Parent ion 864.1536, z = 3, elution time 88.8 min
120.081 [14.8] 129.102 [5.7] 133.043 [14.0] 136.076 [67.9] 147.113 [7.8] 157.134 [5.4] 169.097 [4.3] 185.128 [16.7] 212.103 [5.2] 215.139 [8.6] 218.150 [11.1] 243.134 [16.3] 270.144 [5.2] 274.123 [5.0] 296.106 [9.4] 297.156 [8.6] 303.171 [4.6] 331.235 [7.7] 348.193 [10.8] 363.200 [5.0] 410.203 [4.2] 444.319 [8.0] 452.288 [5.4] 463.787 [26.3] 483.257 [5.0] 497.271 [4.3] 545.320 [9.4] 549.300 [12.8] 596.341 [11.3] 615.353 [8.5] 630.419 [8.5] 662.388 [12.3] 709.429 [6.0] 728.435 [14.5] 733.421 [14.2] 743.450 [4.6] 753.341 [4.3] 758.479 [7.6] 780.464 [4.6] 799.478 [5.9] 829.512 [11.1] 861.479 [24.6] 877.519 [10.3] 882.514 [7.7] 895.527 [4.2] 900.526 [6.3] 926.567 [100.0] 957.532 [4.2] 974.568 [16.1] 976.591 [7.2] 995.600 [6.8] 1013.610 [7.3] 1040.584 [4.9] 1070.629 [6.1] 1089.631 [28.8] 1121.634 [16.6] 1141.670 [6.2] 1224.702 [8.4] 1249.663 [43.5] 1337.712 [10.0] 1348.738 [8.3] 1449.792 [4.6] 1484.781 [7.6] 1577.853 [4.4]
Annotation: 147.11 y1+ | 218.15 y2+ | 331.24 y3+ | 444.32 y4+ | 630.42 y6+ | 758.48 y7+ | 829.51 y8+ | 926.57 y9+ | 463.79 y9++ | 1089.63 y10+ | 545.32 y10++ | 1249.66 y11+ | 1348.74 y12+ | 1449.79 y13+ | 1577.85 y15+ | 185.13 b2+ | 348.19 b3+ | 615.35 b6+ | 728.44 b7+ | 799.48 b8+ | 900.53 b9+ | 1013.61 b10+ | 1070.63 b11+ | 1141.67 b12+ | 129.10 y1-H2O+ | 882.51 b9-H2O+ | 995.60 b10-H2O+ | 1224.70 b13-H2O+ | 157.13 a2+ | 169.10 int PA | 215.14 int TL | 297.16 int PAQ | 452.29 int PLGLA | 483.26 int PAQSV | 596.34 int PAQSVI | 133.04 C(cam) immonium | 136.08 Y immonium
Assignment: IAYPLGLATLGATVC[Carbamidomethyl]YPAQSVIIAK [99%]
Modifications: carbamidomethylation on C15
Calculated monoisotopic mass: 2589.4240 Da
Explained intensity: 69%
Protein: MICOS complex subunit Mic27 (Apool, Q78IK4)
Protein positions: 138-162
Protein's organism: Mus musculus

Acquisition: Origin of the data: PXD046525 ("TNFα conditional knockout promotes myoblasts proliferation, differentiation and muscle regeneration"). Organism(s): Mus musculus. Sample details: material: primary myoblasts; genotype: floxed control (Tnf flox); time: 2 days differentiation; extract: nuclear protein fraction. enzyme=trypsin. The peptide ions were fragmented by HCD; the mass spectrometer was Orbitrap Exploris 480.